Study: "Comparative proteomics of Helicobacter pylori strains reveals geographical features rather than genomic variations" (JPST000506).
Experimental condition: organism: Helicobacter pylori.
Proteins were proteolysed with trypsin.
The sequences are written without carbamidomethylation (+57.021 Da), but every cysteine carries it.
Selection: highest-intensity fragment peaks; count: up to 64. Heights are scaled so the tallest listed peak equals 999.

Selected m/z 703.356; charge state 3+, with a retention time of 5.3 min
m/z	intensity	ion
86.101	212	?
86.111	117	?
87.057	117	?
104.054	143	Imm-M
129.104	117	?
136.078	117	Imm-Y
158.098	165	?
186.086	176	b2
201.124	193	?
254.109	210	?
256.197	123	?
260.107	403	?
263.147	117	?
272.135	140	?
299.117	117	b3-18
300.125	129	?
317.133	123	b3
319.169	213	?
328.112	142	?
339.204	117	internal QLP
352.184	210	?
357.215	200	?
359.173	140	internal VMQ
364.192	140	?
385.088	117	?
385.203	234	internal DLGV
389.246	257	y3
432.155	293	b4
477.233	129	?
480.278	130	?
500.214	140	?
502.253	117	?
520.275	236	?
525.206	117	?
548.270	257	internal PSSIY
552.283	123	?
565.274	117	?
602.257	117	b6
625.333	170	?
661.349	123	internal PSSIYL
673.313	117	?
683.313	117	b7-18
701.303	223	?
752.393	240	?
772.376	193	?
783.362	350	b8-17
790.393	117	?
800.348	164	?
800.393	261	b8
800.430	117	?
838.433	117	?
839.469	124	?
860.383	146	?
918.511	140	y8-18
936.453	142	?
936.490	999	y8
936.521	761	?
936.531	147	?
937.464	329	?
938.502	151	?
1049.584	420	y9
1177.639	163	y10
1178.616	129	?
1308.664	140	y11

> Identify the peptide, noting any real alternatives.
NAMDLGVVMQLPSSIYLEK
Match probability: 99%
Other possibilities: none close

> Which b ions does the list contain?
b2, b3, b4, b6 and b8.

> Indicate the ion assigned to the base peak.
Peak at m/z 936.490, assigned y8: the last 8 residues (PSSIYLEK), charge 1+.

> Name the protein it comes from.
Bifunctional protein GlmU (glmU, Q9ZLF6, Helicobacter pylori), residues 243 to 261.